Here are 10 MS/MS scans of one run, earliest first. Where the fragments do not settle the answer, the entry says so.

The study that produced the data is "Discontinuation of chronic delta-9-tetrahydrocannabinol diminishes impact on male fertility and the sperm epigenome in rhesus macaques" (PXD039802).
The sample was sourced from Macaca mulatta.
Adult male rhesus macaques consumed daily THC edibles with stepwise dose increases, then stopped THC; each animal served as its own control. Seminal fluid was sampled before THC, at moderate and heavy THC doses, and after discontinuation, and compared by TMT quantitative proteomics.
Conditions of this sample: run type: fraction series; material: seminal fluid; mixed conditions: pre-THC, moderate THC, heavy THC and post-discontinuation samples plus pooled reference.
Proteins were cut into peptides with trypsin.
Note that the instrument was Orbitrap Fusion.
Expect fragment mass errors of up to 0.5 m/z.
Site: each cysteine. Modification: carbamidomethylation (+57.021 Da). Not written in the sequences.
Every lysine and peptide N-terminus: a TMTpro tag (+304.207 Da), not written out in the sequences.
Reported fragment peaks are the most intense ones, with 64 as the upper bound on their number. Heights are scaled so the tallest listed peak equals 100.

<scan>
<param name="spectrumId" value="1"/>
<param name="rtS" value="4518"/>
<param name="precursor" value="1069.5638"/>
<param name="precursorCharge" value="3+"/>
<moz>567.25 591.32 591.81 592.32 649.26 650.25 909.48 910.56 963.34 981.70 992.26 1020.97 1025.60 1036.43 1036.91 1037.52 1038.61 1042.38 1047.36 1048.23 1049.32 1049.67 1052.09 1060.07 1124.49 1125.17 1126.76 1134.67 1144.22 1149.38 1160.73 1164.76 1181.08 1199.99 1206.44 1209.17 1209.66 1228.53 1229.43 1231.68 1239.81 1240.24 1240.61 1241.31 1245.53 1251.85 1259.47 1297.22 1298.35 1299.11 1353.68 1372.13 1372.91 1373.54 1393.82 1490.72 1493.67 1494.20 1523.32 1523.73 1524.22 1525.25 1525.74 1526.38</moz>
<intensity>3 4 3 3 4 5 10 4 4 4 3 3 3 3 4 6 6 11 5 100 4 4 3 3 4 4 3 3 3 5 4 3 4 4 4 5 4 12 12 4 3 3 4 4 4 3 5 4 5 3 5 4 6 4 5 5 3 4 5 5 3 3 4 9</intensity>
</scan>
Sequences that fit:
  DIQM[Oxidation]TQSPSSLSASVGDKVTITCR as its M+1 isotope	fairly confident
Theoretical neutral mass: 3204.6616 Da | Neutral mass: 3205.670 Da (M+1 peak) | Order taken from the database: I2-T5, P8-V15, G16-K18, T20-R24
Peak identities: 650.25 (y5), 909.48 (b5), 910.56 (b5 M+1), 1037.52 (b6), 1124.49 (b7), 1229.43 (b18^2), 1353.68 (y9), 1393.82 (y23^2), 1490.72 (b11-H2O)

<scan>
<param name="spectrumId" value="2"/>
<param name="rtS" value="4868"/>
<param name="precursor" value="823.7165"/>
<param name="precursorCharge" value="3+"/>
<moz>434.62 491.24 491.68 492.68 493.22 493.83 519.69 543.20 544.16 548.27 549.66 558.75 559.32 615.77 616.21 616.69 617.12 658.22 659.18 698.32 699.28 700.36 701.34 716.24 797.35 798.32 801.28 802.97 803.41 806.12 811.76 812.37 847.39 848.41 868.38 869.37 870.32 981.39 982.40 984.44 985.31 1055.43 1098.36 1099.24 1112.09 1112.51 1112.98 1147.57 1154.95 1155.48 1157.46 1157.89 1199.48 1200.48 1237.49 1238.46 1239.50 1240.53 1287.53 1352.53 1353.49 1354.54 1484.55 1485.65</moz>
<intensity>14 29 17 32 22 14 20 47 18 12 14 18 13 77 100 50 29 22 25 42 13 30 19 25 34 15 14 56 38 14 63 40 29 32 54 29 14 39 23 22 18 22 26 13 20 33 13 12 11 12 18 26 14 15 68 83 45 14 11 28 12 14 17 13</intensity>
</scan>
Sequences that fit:
  DMFVALGGSSTNYYDACHR as its M+1 isotope	fairly confident
  DMFVALGGSSTN[Deamidated]YYDACHR	doubtful
Theoretical neutral mass: 2467.1221 Da | Neutral mass: 2468.128 Da (M+1 peak) | Order taken from the database: D1-F3, G8-S10, A16-H18
Peak identities, taking the likeliest candidate: 492.68 (y7^2), 543.20 (y4), 544.16 (y4 M+1), 549.66 (y8^2), 658.22 (y5), 698.32 (b3), 699.28 (b3 M+1), 716.24 (y12^2), 797.35 (b4), 798.32 (b4 M+1), 801.28 (y14^2), 868.38 (b5), 869.37 (b5 M+1), 981.39 (b6), 982.40 (b6 M+1), 984.44 (y7), 985.31 (y7 M+1), 1098.36 (y8), 1099.24 (y8 M+1), 1147.57 (b18^2), 1199.48 (y9), 1484.55 (b12), 1485.65 (b12 M+1)

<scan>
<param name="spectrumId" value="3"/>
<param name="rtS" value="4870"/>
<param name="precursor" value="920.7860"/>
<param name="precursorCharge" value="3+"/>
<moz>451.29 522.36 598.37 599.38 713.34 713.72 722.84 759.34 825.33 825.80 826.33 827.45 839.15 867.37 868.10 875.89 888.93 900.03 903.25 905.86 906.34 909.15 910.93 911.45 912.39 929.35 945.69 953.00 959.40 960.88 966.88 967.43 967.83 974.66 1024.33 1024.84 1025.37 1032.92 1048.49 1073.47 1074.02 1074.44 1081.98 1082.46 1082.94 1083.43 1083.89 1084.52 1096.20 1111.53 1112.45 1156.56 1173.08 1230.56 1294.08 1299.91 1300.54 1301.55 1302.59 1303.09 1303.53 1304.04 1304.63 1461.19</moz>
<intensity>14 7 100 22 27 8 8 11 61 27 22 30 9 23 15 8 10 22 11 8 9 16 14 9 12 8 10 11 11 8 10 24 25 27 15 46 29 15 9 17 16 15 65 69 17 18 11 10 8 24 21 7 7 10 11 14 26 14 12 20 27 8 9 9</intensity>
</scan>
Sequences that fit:
  RCESFVFSGCDGNLNN[Deamidated]FK	fairly confident
Theoretical neutral mass: 2759.3293 Da | Neutral mass: 2759.336 Da | Order taken from the database: R1-F5, V6-F7, G9-D11, G12-N13
Peak identities: 451.29 (y1), 598.37 (y2), 599.38 (y2 M+1), 713.34 (y3), 722.84 (y10^2), 825.33 (b11^2), 827.45 (y4), 888.93 (y13^2), 910.93 (b13^2), 967.43 (b14^2 or b5-NH3), 1024.84 (b15^2), 1082.46 (b16^2), 1111.53 (y7), 1112.45 (y7 M+1), 1230.56 (b7), 1300.54 (b8-NH3), 1301.55 (b8-NH3 M+1)

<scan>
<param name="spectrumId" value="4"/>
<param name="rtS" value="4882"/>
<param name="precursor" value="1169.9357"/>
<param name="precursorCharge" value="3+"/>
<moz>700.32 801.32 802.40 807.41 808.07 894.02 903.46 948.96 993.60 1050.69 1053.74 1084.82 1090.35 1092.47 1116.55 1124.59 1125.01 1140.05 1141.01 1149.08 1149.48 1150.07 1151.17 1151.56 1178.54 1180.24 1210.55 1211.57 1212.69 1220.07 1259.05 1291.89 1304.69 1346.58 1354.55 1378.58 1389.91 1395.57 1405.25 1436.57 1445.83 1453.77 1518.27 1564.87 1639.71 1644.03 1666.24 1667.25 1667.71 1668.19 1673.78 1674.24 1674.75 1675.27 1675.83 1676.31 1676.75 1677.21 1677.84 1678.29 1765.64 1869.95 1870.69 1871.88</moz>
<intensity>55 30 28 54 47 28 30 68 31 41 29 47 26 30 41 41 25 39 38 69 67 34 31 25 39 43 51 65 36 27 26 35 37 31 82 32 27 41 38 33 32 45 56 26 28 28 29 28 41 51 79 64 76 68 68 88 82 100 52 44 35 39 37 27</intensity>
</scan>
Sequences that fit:
  WETSFNHKGTQ[Deamidated]EQDFYVTPETVVR	tentative
  WETSFNHKGTQEQDFYVTPETVVR as its M+1 isotope	doubtful
  WETSFNHKGTQEQ[Deamidated]DFYVTPETVVR	doubtful
  WETSFN[Deamidated]HKGTQEQDFYVTPETVVR	doubtful
Neutral mass: 3506.785 Da
Peak identities, taking the likeliest candidate: 700.32 (y6), 801.32 (y7), 903.46 (b17^3), 1092.47 (b13^2), 1149.48 (b14^2), 1151.56 (y17^2), 1210.55 (y10), 1220.07 (y18^2), 1304.69 (b16^2), 1354.55 (b17^2), 1667.71 (b23^2), 1869.95 (y16)

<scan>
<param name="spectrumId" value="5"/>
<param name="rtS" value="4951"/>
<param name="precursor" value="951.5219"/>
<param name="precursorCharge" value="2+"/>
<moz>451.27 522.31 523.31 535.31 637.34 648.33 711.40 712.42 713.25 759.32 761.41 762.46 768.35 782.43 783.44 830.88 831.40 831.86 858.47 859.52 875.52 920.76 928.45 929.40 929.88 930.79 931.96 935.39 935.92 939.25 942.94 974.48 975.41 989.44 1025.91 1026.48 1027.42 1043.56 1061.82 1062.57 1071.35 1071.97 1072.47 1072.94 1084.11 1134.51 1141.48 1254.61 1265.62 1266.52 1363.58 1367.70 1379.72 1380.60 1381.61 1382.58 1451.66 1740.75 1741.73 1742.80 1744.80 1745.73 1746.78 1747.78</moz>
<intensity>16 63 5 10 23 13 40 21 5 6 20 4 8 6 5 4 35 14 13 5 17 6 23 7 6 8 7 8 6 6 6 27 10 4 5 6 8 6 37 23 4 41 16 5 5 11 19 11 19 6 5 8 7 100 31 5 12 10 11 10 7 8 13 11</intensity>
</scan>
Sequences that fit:
  TELLNVCMN[Deamidated]AK	confident
Theoretical neutral mass: 1901.0248 Da | Neutral mass: 1901.029 Da | Order taken from the database: T1-E2
Peak identities: 451.27 (y1), 522.31 (y2), 523.31 (y2 M+1), 535.31 (b2), 637.34 (y3), 648.33 (b3), 761.41 (b4), 762.46 (b4 M+1), 768.35 (y4), 858.47 (b5-NH3), 859.52 (b5-NH3 M+1), 875.52 (b5), 928.45 (y5), 929.40 (y5 M+1), 974.48 (b6), 975.41 (b6 M+1), 1027.42 (y6), 1134.51 (b7), 1141.48 (y7), 1254.61 (y8), 1265.62 (b8), 1266.52 (b8 M+1), 1363.58 (b9-NH3), 1367.70 (y9), 1380.60 (b9), 1381.61 (b9 M+1), 1451.66 (b10)

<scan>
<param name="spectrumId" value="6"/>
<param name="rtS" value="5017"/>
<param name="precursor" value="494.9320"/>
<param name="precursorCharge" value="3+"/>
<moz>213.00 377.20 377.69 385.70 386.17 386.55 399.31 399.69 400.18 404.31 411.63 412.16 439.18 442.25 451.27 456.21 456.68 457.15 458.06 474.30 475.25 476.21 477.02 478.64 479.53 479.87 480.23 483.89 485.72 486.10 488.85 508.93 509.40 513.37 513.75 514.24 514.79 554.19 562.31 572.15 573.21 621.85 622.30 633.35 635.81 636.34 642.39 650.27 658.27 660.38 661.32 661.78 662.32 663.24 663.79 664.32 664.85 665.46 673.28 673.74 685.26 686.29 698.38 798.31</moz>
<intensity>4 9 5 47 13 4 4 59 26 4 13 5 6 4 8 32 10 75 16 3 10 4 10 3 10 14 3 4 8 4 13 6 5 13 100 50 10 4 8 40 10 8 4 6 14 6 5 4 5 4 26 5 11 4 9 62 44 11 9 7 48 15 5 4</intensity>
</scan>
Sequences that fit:
  VAWHIDPFGH	confident
Theoretical neutral mass: 1481.7740 Da | Neutral mass: 1481.774 Da | Order taken from the database: none
Peak identities: 213.00 (y2), 399.69 (b4^2), 404.31 (b1), 411.63 (y7^2), 439.18 (y4-H2O), 456.21 (b5^2), 457.15 (y4), 458.06 (y4 M+1), 475.25 (b2), 476.21 (b2 M+1), 488.85 (parent-H2O^3), 513.75 (b6^2), 562.31 (b7^2), 572.15 (y5), 573.21 (y5 M+1), 633.35 (a3), 635.81 (b8^2), 661.32 (b3), 664.32 (b9^2), 685.26 (y6), 686.29 (y6 M+1), 798.31 (b4)

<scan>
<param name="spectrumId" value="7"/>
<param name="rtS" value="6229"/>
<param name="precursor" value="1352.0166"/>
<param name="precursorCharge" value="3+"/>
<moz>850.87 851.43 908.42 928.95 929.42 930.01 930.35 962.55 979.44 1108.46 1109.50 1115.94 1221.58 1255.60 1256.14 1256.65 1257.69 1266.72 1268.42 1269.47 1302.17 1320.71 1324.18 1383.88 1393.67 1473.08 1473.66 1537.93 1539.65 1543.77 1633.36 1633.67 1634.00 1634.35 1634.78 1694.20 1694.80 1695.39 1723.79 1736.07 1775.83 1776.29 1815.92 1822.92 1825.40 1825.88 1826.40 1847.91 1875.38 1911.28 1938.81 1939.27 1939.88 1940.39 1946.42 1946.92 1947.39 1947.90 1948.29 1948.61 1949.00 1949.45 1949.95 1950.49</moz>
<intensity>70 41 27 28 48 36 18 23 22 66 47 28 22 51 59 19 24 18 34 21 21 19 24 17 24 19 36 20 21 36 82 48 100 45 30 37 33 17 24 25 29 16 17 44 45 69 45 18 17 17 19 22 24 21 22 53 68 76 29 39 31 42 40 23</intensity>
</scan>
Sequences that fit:
  VVYGGGAAEISCALAVSQEADKCPTLEQ[Deamidated]YAMR	tentative
  VVYGGGAAEISCALAVSQEADKCPTLEQYAMR as its M+1 isotope	doubtful
  VVYGGGAAEISCALAVSQ[Deamidated]EADKCPTLEQYAMR	doubtful
Neutral mass: 4053.028 Da
Peak identities, taking the likeliest candidate: 851.43 (y11^2), 908.42 (b7), 979.44 (b8), 1108.46 (b9), 1221.58 (b10), 1393.67 (b22^2), 1473.08 (b23^2), 1539.65 (b13), 1694.80 (y29^2), 1723.79 (b15), 1776.29 (y30^2), 1822.92 (b16), 1825.88 (y31^2), 1875.38 (b30^2)

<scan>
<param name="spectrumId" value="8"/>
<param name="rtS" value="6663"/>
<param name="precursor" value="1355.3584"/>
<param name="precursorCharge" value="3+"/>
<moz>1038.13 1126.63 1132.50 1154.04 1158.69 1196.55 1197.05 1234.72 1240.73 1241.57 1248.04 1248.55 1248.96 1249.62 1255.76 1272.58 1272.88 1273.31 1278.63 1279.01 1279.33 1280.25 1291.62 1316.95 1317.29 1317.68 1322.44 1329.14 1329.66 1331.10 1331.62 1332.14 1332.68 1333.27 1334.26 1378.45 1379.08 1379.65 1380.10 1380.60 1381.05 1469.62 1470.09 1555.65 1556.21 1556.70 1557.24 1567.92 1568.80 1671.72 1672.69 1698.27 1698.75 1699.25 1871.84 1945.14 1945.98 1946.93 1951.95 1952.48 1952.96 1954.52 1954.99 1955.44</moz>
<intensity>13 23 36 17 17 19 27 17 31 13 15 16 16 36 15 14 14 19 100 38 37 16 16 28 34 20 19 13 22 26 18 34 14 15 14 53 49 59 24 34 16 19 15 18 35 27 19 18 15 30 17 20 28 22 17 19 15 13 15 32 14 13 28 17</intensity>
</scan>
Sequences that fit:
  DDNPNLPPLVRPEVDVMCTAFHDNEATFLK as its M+1 isotope	doubtful
Neutral mass: 4063.053 Da (M+1 peak)
Peak identities: 1038.13 (b16^2), 1126.63 (y7), 1378.45 (y9), 1379.65 (b10), 1469.62 (b23^2)

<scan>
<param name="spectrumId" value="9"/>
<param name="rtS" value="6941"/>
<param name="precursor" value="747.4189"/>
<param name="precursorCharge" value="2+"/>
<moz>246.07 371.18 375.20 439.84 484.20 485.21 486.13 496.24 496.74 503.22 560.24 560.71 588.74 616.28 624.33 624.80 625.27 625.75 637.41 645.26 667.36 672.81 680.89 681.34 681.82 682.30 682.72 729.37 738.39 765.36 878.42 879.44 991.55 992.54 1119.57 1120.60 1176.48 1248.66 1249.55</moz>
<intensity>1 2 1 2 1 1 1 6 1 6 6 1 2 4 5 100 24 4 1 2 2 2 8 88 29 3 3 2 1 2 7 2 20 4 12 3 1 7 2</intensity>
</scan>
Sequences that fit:
  GFQQLLQELN	fairly confident
Theoretical neutral mass: 1492.8210 Da | Neutral mass: 1492.823 Da | Order taken from the database: G1-Q4, L9-N10
Peak identities: 246.07 (y2), 375.20 (y3), 503.22 (y4), 616.28 (y5), 729.37 (y6), 765.36 (b4), 878.42 (b5), 879.44 (b5 M+1), 991.55 (b6), 992.54 (b6 M+1), 1119.57 (b7), 1120.60 (b7 M+1), 1248.66 (b8), 1249.55 (b8 M+1)

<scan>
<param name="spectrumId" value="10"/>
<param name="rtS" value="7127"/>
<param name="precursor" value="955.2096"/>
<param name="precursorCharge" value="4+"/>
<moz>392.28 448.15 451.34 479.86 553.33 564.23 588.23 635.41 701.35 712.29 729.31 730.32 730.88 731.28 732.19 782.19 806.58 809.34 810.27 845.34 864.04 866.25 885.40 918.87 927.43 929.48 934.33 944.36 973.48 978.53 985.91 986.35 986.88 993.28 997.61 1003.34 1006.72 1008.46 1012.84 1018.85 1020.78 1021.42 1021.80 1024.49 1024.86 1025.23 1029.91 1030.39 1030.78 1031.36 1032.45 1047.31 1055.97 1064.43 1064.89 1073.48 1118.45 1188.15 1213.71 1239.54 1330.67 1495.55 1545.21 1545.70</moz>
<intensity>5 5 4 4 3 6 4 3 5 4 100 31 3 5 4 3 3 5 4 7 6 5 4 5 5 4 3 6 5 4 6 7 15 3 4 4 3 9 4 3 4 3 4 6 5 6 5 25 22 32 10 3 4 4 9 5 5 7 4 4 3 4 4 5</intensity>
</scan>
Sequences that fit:
  SPVSGILFNDEMDDFSSPSITNQFGVPPSPANF	fairly confident
Theoretical neutral mass: 3816.8154 Da | Neutral mass: 3816.809 Da | Order taken from the database: P2-V3, S4-I6, L7-F15, P18-F24, G25-V26, P27-S29, P30-F33
Peak identities: 392.28 (b1), 448.15 (y4), 588.23 (b3), 712.29 (y7-NH3), 729.31 (y7), 730.32 (y7 M+1), 845.34 (b6), 885.40 (y9), 986.88 (b15^2), 1030.39 (b16^2), 1064.89 (b17-H2O^2 or b17-NH3^2), 1073.48 (b17^2), 1545.21 (b26^2)